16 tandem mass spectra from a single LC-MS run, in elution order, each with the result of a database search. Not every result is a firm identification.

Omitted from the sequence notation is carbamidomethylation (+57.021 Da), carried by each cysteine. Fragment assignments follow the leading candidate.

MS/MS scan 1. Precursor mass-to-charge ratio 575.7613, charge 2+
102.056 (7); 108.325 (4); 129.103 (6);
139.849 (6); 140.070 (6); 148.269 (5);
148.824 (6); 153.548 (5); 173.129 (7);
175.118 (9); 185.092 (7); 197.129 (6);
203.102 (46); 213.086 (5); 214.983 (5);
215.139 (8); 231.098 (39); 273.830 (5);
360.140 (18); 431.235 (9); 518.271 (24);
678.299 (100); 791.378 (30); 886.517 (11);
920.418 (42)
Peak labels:
- y1 +R, 175.118
- y4 +GAQ, 431.235
- y5 +S, 518.271
- y6 +C, 678.299
- y7 +I, 791.378
- y8 +E, 920.418
- b2 +TE, 231.098
- b3 +E, 360.140
- b2-H2O, 213.086
- a2, 203.102
- E immonium, 102.056
Rank 1: TEEICSGAQR, probability 99%
Modifications: only the fixed ones
Intensity explained: 79%
Species: Acanthamoeba castellanii
Measured neutral mass: 1149.508 Da

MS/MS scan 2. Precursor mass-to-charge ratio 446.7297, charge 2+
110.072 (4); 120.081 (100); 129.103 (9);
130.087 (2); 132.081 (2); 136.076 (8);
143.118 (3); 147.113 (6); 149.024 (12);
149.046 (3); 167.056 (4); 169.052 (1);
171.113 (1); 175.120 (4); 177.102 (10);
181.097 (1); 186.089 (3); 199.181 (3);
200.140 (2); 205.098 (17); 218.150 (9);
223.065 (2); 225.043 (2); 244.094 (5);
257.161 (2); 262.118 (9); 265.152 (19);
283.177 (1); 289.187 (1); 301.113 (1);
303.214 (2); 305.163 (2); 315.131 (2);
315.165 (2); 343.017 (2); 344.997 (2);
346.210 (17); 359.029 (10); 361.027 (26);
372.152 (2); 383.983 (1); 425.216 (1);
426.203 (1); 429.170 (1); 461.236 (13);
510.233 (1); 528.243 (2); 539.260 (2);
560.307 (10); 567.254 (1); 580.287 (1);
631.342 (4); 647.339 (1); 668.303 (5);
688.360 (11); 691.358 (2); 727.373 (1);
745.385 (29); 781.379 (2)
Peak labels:
- y1 +K, 147.113
- y2 +A, 218.150
- y3 +A, 289.187
- y4 +G, 346.210
- y5 +D, 461.236
- y6 +V, 560.307
- y7 +A, 631.342
- y8 +G, 688.360
- y9 +G, 745.385
- b2 +FG, 205.098
- b3 +G, 262.118
- y1-H2O, 129.103
- y1-NH3, 130.087
- y2-H2O, 200.140
- y9-H2O, 727.373
- a2, 177.102
- internal-AV-CO, 143.118
- internal-AV, 171.113
- internal-GGA, 186.089
- internal-DGA, 244.094
- internal-DGAA, 315.131
- F immonium, 120.081
Rank 1: FGGAVDGAAK, probability 99%
Modifications: none
Intensity explained: 66%
Species: Acanthamoeba castellanii
Measured neutral mass: 891.445 Da

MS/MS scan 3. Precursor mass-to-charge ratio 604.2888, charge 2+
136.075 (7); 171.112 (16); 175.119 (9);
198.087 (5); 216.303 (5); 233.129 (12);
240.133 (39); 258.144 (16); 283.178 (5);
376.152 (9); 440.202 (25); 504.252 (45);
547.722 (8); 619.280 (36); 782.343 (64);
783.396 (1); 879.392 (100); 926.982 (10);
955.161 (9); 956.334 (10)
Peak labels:
- y1 +R, 175.119
- y5, 504.252
- y6 +D, 619.280
- y7 +Y, 782.343
- y8 +P, 879.392
- y8^2, 440.202
- b2 +LG, 171.112
- b3 +S, 258.144
- b3-H2O, 240.133
- internal-PYD, 376.152
- Y immonium, 136.075
Rank 1: LGSAPYDSNAGR, probability 99%
Modifications: none
Intensity explained: 85%
Species: Acanthamoeba castellanii
Measured neutral mass: 1206.563 Da

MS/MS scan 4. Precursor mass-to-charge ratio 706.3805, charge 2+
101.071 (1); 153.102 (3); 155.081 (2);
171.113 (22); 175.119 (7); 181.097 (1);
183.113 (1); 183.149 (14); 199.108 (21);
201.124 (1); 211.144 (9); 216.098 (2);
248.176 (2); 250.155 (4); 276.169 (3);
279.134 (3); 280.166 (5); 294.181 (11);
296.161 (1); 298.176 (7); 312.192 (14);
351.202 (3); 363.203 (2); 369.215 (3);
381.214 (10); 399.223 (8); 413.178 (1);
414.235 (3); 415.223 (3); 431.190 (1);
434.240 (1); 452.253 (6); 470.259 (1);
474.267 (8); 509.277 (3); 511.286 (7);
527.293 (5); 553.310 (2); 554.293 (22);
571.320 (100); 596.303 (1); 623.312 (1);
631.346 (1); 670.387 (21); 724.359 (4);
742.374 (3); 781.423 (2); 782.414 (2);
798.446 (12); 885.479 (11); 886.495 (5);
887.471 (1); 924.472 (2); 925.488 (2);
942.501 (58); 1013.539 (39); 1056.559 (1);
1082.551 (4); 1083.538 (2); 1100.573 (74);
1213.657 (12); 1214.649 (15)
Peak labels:
- y1 +R, 175.119
- y2 +T, 276.169
- y4 +PT, 474.267
- y5 +P, 571.320
- y6 +V, 670.387
- y7 +Q, 798.446
- y8 +S, 885.479
- y9 +G, 942.501
- y10 +A, 1013.539
- y11 +S, 1100.573
- y12 +L, 1213.657
- b2 +TP, 199.108
- b3 +L, 312.192
- b4 +S, 399.223
- b5 +A, 470.259
- b8 +GSQ, 742.374
- y5-H2O, 553.310
- y5-NH3, 554.293
- y7-NH3, 781.423
- y8-H2O^2, 434.240
- y11-H2O, 1082.551
- y11-NH3, 1083.538
- b2-H2O, 181.097
- b3-H2O, 294.181
- b4-H2O, 381.214
- b5-H2O, 452.253
- b6-H2O, 509.277
- b7-H2O, 596.303
- b8-H2O, 724.359
- a2, 171.113
- internal-LS-H2O, 183.113
- internal-PL-CO, 183.149
- internal-LS, 201.124
- internal-PL, 211.144
- internal-SQ, 216.098
- internal-PLS-H2O, 280.166
- internal-PPT, 296.161
- internal-PLS, 298.176
- internal-PLSA, 369.215
- Q immonium, 101.071
Rank 1: TPLSAGSQVPPTTR, probability 99%
Modifications: none
Intensity explained: 88%
Species: Acanthamoeba castellanii
Measured neutral mass: 1410.746 Da

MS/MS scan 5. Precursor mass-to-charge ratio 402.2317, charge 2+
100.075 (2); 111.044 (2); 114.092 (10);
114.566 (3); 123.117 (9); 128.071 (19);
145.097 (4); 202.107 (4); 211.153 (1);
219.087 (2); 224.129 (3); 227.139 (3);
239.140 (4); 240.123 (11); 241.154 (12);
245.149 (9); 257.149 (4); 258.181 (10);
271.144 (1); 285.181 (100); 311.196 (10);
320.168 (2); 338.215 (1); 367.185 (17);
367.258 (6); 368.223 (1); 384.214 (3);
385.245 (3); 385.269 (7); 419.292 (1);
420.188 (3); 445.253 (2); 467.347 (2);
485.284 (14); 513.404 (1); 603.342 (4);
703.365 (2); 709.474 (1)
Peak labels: no assignments
Rank 1: no reliable match
Measured neutral mass: 802.449 Da

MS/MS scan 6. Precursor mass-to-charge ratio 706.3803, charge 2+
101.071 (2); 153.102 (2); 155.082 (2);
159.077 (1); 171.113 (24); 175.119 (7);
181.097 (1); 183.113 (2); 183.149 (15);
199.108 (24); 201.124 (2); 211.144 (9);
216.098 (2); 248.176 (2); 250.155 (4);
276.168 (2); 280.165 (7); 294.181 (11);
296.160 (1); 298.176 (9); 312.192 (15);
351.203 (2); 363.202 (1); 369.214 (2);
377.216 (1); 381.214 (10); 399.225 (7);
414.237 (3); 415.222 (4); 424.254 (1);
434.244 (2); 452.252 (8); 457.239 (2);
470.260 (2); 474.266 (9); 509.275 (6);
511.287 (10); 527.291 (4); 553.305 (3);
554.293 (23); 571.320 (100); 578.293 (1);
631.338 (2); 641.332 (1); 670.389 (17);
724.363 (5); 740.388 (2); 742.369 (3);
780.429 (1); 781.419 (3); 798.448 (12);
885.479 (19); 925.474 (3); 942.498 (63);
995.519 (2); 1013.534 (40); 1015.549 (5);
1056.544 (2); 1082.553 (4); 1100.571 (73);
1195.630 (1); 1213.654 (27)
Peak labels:
- y1 +R, 175.119
- y2 +T, 276.168
- y3 +T, 377.216
- y4 +P, 474.266
- y5 +P, 571.320
- y6 +V, 670.389
- y7 +Q, 798.448
- y8 +S, 885.479
- y9 +G, 942.498
- y10 +A, 1013.534
- y11 +S, 1100.571
- y12 +L, 1213.654
- b2 +TP, 199.108
- b3 +L, 312.192
- b4 +S, 399.225
- b5 +A, 470.260
- b8 +GSQ, 742.369
- y4-NH3, 457.239
- y5-H2O, 553.305
- y5-NH3, 554.293
- y7-H2O, 780.429
- y7-NH3, 781.419
- y9-NH3, 925.474
- y10-H2O, 995.519
- y11-H2O, 1082.553
- b2-H2O, 181.097
- b3-H2O, 294.181
- b4-H2O, 381.214
- b5-H2O, 452.252
- b6-H2O, 509.275
- b8-H2O, 724.363
- a2, 171.113
- internal-SA, 159.077
- internal-LS-H2O, 183.113
- internal-PL-CO, 183.149
- internal-LS, 201.124
- internal-PL, 211.144
- internal-SQ, 216.098
- internal-PLS-H2O, 280.165
- internal-PPT, 296.160
- internal-PLS, 298.176
- internal-PLSA, 369.214
- Q immonium, 101.071
Rank 1: TPLSAGSQVPPTTR, probability 99%
Modifications: none
Intensity explained: 92%
Species: Acanthamoeba castellanii
Measured neutral mass: 1410.746 Da

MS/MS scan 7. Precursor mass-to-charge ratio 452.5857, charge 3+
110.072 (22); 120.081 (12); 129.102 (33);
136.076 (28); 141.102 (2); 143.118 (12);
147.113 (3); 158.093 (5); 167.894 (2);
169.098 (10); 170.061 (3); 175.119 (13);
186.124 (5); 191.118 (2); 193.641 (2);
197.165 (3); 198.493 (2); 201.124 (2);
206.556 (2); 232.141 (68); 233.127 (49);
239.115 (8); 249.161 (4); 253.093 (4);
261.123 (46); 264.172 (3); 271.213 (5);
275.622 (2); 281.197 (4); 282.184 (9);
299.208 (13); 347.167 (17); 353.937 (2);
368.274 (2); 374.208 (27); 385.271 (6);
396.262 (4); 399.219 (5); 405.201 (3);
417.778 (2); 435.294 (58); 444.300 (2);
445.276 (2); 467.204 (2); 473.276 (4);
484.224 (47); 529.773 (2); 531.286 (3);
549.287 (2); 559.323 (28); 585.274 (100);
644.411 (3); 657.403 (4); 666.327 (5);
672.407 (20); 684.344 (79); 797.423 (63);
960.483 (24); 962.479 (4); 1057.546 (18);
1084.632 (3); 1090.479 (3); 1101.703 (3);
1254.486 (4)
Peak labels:
- y1 +R, 175.119
- y2 +G, 232.141
- y3 +D, 347.167
- y4 +H, 484.224
- y5 +T, 585.274
- y6 +V, 684.344
- y7 +L, 797.423
- y7^2, 399.219
- y8 +Y, 960.483
- y9 +P, 1057.546
- b2 +KG, 186.124
- b3 +I, 299.208
- b4 +P, 396.262
- b5 +Y, 559.323
- b6 +L, 672.407
- y1-NH3, 158.093
- y4-NH3, 467.204
- y6-H2O, 666.327
- b2-NH3, 169.098
- b3-H2O, 281.197
- b3-NH3, 282.184
- b3-H2O^2, 141.102
- a3, 271.213
- a6, 644.411
- internal-VT, 201.124
- internal-PY-CO, 233.127
- internal-TH, 239.115
- internal-HD, 253.093
- internal-PY, 261.123
- internal-IPY, 374.208
- internal-PYLV, 473.276
- H immonium, 110.072
- Y immonium, 136.076
Rank 1: KGIPYLVTHDGR, probability 99%
Modifications: none
Intensity explained: 79%
Species: Acanthamoeba castellanii
Measured neutral mass: 1354.735 Da

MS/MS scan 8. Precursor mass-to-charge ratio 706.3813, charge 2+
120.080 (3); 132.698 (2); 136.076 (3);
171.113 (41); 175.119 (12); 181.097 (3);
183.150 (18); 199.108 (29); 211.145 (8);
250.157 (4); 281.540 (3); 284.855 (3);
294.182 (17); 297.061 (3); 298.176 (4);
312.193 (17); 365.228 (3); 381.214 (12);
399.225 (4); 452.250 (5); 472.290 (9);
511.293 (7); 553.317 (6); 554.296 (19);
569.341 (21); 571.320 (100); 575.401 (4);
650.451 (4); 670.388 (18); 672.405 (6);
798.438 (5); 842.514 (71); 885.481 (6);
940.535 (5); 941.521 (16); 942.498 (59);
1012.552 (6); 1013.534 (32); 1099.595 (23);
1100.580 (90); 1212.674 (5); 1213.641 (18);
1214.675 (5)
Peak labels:
- y1 +R, 175.119
- y5, 571.320
- y6 +V, 670.388
- y7 +Q, 798.438
- y8 +S, 885.481
- y9 +G, 942.498
- y10 +A, 1013.534
- y11 +S, 1100.580
- y12 +L, 1213.641
- b2 +TP, 199.108
- b3 +L, 312.193
- b4 +S, 399.225
- y5-H2O, 553.317
- y5-NH3, 554.296
- b2-H2O, 181.097
- b3-H2O, 294.182
- b4-H2O, 381.214
- b5-H2O, 452.250
- a2, 171.113
- internal-PL-CO, 183.150
- internal-PL, 211.145
- internal-PLS, 298.176
Rank 1: TPLSAGSQVPPTTR, probability 99%
Modifications: none
Intensity explained: 72%
Species: Acanthamoeba castellanii
Measured neutral mass: 1410.748 Da

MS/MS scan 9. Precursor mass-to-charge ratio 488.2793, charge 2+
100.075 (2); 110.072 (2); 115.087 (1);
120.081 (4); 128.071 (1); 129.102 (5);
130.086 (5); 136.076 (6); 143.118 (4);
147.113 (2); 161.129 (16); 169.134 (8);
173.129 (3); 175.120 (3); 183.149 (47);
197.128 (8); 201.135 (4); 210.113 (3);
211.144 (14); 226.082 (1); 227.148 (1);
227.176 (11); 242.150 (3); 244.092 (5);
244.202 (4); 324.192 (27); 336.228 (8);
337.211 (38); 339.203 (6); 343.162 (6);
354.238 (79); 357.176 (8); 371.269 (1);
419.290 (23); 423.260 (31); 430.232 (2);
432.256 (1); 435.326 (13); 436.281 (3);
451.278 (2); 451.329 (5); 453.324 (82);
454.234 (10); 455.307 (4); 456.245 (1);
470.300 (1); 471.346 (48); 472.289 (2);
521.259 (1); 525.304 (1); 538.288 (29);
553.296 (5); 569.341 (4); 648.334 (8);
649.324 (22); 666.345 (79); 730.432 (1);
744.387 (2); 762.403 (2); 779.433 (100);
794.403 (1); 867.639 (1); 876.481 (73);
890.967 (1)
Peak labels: no assignments
Rank 1: unassigned
Measured neutral mass: 974.544 Da

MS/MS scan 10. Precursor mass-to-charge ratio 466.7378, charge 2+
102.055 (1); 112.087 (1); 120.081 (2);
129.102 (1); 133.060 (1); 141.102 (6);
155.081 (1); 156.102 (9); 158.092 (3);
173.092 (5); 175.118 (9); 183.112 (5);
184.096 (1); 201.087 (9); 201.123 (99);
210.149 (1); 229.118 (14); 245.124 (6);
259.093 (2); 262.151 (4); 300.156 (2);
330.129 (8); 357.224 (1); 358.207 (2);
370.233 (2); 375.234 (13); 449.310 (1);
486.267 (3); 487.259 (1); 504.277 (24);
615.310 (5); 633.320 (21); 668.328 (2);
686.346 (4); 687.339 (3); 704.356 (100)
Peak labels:
- y1 +R, 175.118
- y2 +S, 262.151
- y3 +L, 375.234
- y4 +E, 504.277
- y5 +E, 633.320
- y6 +A, 704.356
- b2 +DI, 229.118
- b3 +A, 300.156
- y1-NH3, 158.092
- y2-NH3, 245.124
- y3-H2O, 357.224
- y3-NH3, 358.207
- y4-H2O, 486.267
- y5-H2O, 615.310
- y6-H2O, 686.346
- a2, 201.123
- internal-AE-CO, 173.092
- internal-AE, 201.087
- internal-EE, 259.093
- internal-AEE, 330.129
- E immonium, 102.055
- R-NH3 immonium, 112.087
Rank 1: DIAEELSR, probability 95%
Modifications: none
Intensity explained: 90%
Species: Acanthamoeba castellanii
Measured neutral mass: 931.461 Da

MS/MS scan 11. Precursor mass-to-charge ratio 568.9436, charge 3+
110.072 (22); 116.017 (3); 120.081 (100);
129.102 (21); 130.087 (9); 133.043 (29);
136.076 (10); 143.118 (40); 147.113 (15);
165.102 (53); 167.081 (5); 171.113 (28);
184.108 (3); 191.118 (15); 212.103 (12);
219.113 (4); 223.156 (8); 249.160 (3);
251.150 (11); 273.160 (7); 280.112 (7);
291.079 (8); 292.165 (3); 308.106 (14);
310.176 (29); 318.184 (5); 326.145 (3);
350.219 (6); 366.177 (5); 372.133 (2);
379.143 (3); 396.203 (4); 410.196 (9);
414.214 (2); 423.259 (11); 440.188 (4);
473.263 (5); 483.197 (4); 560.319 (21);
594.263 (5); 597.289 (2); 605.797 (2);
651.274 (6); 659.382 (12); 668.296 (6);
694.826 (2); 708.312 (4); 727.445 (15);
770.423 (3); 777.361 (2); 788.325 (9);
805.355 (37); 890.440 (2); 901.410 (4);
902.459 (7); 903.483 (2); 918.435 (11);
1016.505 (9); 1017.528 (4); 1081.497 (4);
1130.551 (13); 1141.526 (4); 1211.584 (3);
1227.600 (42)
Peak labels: no assignments
Rank 1: none found
Measured neutral mass: 1703.809 Da

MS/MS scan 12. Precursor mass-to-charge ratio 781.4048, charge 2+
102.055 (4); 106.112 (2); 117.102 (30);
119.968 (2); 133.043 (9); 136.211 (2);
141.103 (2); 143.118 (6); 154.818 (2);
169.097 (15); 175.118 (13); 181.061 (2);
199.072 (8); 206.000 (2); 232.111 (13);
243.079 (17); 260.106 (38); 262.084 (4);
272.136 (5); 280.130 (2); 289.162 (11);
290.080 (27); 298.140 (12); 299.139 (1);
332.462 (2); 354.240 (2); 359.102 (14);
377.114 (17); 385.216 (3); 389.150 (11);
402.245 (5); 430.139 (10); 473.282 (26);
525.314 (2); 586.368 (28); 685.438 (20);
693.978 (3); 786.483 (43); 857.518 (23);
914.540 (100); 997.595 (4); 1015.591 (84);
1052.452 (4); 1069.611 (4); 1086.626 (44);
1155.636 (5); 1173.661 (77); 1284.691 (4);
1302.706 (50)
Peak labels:
- y1 +R, 175.118
- y2 +N, 289.162
- y3 +L, 402.245
- y4 +A, 473.282
- y5 +I, 586.368
- y6 +V, 685.438
- y7 +T, 786.483
- y8 +A, 857.518
- y9 +G, 914.540
- y10 +T, 1015.591
- y11 +A, 1086.626
- y12 +S, 1173.661
- y13 +E, 1302.706
- b2 +VC, 260.106
- b3 +E, 389.150
- y2-NH3, 272.136
- y3-NH3, 385.216
- y11-NH3, 1069.611
- y12-H2O, 1155.636
- y13-H2O, 1284.691
- a2, 232.111
- internal-CE-CO, 262.084
- internal-CE, 290.080
- internal-CES-H2O, 359.102
- internal-CES, 377.114
- E immonium, 102.055
- C(cam) immonium, 133.043
Rank 1: VCESATGATVIALNR, probability 99%
Modifications: only the fixed ones
Intensity explained: 84%
Species: Acanthamoeba castellanii
Measured neutral mass: 1560.795 Da

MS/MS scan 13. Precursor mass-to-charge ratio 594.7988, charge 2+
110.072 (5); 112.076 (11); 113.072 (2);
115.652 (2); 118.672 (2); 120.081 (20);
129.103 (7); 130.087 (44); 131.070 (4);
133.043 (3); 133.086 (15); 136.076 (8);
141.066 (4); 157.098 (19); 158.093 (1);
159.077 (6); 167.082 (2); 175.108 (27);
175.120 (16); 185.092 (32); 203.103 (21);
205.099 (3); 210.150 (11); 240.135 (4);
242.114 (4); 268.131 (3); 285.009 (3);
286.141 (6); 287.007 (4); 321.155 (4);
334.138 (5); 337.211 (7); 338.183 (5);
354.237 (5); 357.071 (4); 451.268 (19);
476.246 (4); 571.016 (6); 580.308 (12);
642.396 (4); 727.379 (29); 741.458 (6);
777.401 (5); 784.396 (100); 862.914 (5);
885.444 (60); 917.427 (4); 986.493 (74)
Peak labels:
- y1 +R, 175.120
- y2 +Y, 338.183
- y3 +L, 451.268
- y4 +E, 580.308
- y5 +F, 727.379
- y6 +G, 784.396
- y7 +T, 885.444
- y8 +T, 986.493
- b2 +TT, 203.103
- y1-NH3, 158.093
- y2-NH3, 321.155
- b2-H2O, 185.092
- b3-H2O, 286.141
- a2, 175.108
- internal-TG-H2O, 141.066
- internal-TG, 159.077
- internal-GF, 205.099
- internal-GFE, 334.138
- F immonium, 120.081
- Y immonium, 136.076
Rank 1: TTTTGFELYR, probability 99%
Modifications: none
Intensity explained: 70%
Species: Acanthamoeba castellanii
Measured neutral mass: 1187.583 Da

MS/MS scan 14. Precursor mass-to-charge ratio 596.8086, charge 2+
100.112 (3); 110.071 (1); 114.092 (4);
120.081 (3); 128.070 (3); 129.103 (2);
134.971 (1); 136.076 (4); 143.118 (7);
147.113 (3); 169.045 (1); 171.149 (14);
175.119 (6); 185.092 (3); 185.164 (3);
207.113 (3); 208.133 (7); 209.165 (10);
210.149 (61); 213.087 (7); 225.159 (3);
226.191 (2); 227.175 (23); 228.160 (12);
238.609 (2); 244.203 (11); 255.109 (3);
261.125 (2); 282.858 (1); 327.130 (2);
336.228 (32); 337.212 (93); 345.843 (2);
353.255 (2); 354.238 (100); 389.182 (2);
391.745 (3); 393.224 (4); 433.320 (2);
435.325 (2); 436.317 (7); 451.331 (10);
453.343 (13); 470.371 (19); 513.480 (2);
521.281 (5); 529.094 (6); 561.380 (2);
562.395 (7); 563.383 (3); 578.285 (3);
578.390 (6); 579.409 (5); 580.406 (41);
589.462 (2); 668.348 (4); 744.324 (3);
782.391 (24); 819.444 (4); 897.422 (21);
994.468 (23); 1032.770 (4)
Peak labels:
- y1 +R, 175.119
- y3 +FA, 393.224
- y4 +Q, 521.281
- y5 +F, 668.348
- y6 +N, 782.391
- y7 +D, 897.422
- y8 +P, 994.468
- a2, 171.149
- F immonium, 120.081
Rank 1: VVPDNFQFAR, probability 98%
Modifications: none
Intensity explained: 16%
Species: Acanthamoeba castellanii
Measured neutral mass: 1191.603 Da

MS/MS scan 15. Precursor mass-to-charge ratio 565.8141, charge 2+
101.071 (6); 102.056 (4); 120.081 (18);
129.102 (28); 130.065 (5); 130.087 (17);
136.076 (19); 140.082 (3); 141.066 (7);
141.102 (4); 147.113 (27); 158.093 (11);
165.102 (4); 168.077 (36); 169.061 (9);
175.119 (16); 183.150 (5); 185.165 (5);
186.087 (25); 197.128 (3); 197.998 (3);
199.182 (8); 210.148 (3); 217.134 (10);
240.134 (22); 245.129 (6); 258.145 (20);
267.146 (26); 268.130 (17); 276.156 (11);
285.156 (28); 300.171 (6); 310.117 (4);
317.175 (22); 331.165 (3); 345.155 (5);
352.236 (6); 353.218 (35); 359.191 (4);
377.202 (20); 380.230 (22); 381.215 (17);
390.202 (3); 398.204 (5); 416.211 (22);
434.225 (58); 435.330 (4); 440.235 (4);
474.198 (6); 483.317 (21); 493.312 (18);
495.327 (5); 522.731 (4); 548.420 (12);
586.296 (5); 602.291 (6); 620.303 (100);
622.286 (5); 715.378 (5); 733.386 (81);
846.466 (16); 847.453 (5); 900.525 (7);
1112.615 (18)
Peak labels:
- y1 +K, 147.113
- y2 +E, 276.156
- y3 +T, 377.202
- y4 +G, 434.225
- y5 +W, 620.303
- y6 +L, 733.386
- y7 +I, 846.466
- b2 +QG, 186.087
- b3 +V, 285.156
- y1-H2O, 129.102
- y1-NH3, 130.087
- y2-H2O, 258.145
- y3-H2O, 359.191
- y4-H2O, 416.211
- y5-H2O, 602.291
- y6-H2O, 715.378
- b2-H2O, 168.077
- b2-NH3, 169.061
- b3-H2O, 267.146
- b3-NH3, 268.130
- b4-H2O, 380.230
- b4-NH3, 381.215
- b5-H2O, 493.312
- a1, 101.071
- a2, 158.093
- internal-LW, 300.171
- internal-WGT, 345.155
- internal-WGTE, 474.198
- E immonium, 102.056
Rank 1: QGVILWGTEK, probability 99%
Modifications: none
Intensity explained: 68%
Species: Acanthamoeba castellanii
Measured neutral mass: 1129.614 Da

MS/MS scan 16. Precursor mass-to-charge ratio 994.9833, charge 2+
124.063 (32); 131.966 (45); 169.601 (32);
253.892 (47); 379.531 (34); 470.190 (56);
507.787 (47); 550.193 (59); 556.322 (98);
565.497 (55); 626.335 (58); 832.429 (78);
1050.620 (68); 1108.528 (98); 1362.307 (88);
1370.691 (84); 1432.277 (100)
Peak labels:
- y5, 556.322
- y7 +FE, 832.429
- y9 +FE, 1108.528
- y11 +YV, 1370.691
Rank 1: ETSTSLYVFEFEPNGLR, probability 85% or none of these, probability 15%
Modifications: none
Intensity explained: 33%
Species: Acanthamoeba castellanii
Measured neutral mass: 1987.952 Da

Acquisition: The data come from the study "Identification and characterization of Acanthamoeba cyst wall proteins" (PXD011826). Material from Acanthamoeba castellanii str. Neff was analysed. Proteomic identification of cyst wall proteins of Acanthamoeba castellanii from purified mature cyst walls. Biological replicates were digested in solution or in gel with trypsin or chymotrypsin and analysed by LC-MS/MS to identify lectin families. Sample details: strain: Neff; material: purified mature cyst walls. enzyme=trypsin.